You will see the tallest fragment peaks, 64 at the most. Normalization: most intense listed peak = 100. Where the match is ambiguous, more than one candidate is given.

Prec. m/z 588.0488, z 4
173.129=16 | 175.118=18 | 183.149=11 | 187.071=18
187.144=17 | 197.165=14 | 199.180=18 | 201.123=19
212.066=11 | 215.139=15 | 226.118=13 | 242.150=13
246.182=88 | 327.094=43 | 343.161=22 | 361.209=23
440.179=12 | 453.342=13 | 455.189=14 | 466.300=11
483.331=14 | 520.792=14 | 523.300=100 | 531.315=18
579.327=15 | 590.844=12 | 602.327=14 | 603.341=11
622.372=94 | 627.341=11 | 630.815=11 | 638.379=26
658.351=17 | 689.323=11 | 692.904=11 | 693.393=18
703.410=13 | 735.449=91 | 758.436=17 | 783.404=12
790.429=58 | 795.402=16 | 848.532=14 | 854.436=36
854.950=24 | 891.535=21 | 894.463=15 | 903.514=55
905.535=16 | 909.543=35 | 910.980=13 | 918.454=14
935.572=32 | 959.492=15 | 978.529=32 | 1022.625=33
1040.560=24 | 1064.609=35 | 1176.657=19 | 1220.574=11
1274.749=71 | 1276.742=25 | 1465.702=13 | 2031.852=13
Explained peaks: y2 = 246.182; y3 = 361.209; y5 = 531.315; y8 = 790.429; y9 = 903.514; y10^2 = 520.792; y11^2 = 602.327; y15^2 = 854.436; y16^2 = 910.980; b2 = 187.071; int. AAV = 242.150; int. NDL = 343.161
Proposed peptides:
  AS(fo)NDLINKDFYHLSTAAVDVK - 80%
  (fo)-ASNDLINKDFYHLSTAAVDVK - 5%
Localization is not certain.
Observed mass: 2348.166 Da

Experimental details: Organism: Candida albicans. Experimental condition: strain: T0; genotype: wild type; material: cells; medium: YPD; time: exponential phase (OD 1.0-1.5). The enzyme used for digestion was trypsin. Source instrument: Q Exactive.